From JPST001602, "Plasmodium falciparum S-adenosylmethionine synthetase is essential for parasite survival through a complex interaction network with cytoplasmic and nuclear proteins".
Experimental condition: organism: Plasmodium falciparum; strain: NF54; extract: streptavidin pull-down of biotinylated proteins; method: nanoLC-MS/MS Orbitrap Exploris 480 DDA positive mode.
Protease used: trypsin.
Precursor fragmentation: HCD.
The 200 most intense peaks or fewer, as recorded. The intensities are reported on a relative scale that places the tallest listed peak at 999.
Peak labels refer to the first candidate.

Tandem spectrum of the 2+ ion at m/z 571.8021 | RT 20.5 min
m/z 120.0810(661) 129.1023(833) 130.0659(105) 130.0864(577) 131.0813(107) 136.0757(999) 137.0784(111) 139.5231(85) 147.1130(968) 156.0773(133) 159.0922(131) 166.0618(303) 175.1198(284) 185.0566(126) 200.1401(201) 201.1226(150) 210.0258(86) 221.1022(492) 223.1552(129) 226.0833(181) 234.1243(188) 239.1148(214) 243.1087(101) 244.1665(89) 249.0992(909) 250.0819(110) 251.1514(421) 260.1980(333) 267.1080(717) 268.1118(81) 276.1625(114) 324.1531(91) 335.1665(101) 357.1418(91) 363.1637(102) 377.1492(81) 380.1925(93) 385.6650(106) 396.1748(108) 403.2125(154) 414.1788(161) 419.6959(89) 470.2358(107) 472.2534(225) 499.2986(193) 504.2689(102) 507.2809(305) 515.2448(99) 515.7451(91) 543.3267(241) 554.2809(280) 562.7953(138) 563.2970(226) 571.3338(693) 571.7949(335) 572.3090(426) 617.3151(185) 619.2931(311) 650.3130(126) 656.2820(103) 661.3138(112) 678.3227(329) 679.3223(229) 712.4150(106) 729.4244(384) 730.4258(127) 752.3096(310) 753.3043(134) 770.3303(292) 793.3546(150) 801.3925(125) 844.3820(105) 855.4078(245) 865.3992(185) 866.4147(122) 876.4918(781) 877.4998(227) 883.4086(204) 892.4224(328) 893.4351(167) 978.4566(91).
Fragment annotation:
mz,ion
147.1130,y(1)
260.1980,y(2)
244.1665,y(4)(2+)
729.4244,y(6)
876.4918,y(7)
507.2809,y(8)(2+)
267.1080,b(2)
414.1788,b(3)
656.2820,b(5)
770.3303,b(6)
385.6650,b(6)(2+)
883.4086,b(7)
129.1023,y(1)-H2O
130.0864,y(1)-NH3
249.0992,b(2)-H2O
752.3096,b(6)-H2O
377.1492,b(6)-NH3(2+)
865.3992,b(7)-H2O
239.1148,a(2)
855.4078,a(7)
562.7953,precursor-H2O(2+)
243.1087,int NQ
470.2358,int NQNL
120.0810,imm. F
268.1118,b(2) iso1
730.4258,y(6) iso1
877.4998,y(7) iso1
Best candidate: EHFNQNLIK
Probability: 0.99
Molecular formula: C51H79N15O15
Share of listed intensity explained: 46%
Bond coverage: 7 of 8
Measured neutral mass: 1141.590 Da
Residues the ladder does not order: N4-Q5